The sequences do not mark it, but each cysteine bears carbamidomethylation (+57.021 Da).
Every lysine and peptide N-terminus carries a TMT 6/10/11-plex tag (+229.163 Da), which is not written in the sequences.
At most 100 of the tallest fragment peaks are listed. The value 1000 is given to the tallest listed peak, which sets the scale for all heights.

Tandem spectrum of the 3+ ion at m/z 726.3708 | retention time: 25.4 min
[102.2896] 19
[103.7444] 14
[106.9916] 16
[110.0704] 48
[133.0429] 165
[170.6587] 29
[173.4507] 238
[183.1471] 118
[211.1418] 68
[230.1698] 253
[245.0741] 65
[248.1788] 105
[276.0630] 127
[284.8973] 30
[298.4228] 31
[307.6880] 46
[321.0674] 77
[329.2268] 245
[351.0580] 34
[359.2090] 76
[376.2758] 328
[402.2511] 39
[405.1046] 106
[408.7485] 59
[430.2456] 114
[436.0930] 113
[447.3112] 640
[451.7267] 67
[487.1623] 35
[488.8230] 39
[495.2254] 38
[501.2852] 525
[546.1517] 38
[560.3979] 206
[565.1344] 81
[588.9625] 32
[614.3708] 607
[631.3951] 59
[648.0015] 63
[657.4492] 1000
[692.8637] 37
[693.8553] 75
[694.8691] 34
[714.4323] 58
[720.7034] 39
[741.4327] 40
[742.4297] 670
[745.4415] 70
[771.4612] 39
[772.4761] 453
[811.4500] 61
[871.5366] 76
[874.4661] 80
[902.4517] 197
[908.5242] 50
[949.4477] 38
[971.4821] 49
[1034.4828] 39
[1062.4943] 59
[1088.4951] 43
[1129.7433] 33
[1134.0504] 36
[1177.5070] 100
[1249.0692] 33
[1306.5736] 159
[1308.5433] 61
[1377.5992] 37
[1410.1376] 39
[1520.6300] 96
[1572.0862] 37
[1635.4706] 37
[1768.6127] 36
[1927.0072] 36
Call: EAALQCCDEVDPLAK [0.99]
Mods: only the fixed ones | Molecular formula: C86[13C]8H155N21[15N]2O31S2 | Share of listed intensity explained: 78% | Cleavages seen: 14 of 14 | Observed mass: 2176.091 Da | Residues the ladder does not order: none
Fragment assignments: 133.0429 -> immonium C(cam), 183.1471 -> int(PL-CO), 211.1418 -> int(PL), 230.1698 -> tag ion, 245.0741 -> int(DE), 276.0630 -> int(CD), 321.0674 -> int(CC), 329.2268 -> y4(2+), 359.2090 -> b1, 376.2758 -> y1, 402.2511 -> a2, 405.1046 -> int(CDE), 430.2456 -> b2, 436.0930 -> int(CCD), 447.3112 -> y2, 501.2852 -> b3, 560.3979 -> y3, 565.1344 -> int(CCDE), 614.3708 -> b4, 657.4492 -> y4, 714.4323 -> a5, 720.7034 -> parent-NH3(3+), 742.4297 -> b5, 772.4761 -> y5, 871.5366 -> y6, 874.4661 -> a6, 902.4517 -> b6, 1062.4943 -> b7, 1177.5070 -> b8, 1306.5736 -> b9, 1520.6300 -> b11

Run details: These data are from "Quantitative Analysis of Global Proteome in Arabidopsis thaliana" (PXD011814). Species of origin: Arabidopsis thaliana. The sample: material: seedling. Peptides were generated by digestion with trypsin. Instrument used: Q Exactive. Fragmentation used: HCD.